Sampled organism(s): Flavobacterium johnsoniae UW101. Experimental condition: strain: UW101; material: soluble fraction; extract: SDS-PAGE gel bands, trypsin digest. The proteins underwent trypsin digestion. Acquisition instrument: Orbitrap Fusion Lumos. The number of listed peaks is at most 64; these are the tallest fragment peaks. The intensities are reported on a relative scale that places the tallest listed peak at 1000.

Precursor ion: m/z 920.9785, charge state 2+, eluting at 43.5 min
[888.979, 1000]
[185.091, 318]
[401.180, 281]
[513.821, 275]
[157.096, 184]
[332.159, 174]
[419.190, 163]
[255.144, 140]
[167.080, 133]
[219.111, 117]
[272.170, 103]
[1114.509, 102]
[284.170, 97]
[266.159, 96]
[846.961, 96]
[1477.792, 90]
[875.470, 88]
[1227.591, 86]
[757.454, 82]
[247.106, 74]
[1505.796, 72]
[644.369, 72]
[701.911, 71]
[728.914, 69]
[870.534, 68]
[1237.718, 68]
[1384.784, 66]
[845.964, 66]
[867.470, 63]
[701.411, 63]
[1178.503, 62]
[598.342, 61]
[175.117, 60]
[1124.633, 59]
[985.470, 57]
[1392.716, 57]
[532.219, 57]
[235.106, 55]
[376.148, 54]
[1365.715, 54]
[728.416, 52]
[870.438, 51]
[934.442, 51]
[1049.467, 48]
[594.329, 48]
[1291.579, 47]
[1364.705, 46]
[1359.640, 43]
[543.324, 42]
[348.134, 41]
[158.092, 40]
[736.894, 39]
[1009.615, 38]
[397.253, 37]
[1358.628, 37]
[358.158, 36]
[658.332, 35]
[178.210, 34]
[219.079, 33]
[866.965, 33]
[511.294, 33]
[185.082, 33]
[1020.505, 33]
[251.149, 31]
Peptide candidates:
1) M[Oxidation]YEFLDRLITSALPR, probability 99%
PTMs: oxidation on M1 | Chemical formula: C83H133N21O24S | Calculated mass: 1839.9553 Da | Precursor error: -7.0 ppm | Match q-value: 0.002 | Protein: Large ribosomal subunit protein uL5 (rplE, A5FMY8) | Taxon: Flavobacterium johnsoniae | Residues whose order the peaks leave open: M1-E3, F4-D6, S11-L13
Peak annotations: 888.979: precursor-CH4SO++; 513.821: y9++; 255.144: y2-NH3; 272.170: y2; 757.454: y7; 247.106: b2-CH4SO; 1505.796: b13-CH4SO; 644.369: y6; 701.911: y12++ isotope; 870.534: y8; 1237.718: y11-NH3; 1384.784: y12-NH3; 701.411: y12++; 175.117: y1; 1124.633: y10-NH3; 1392.716: b12-CH4SO; 376.148: b3-CH4SO; 543.324: y5; 158.092: y1-NH3; 1009.615: y9-NH3; 1020.505: b8-CH4SO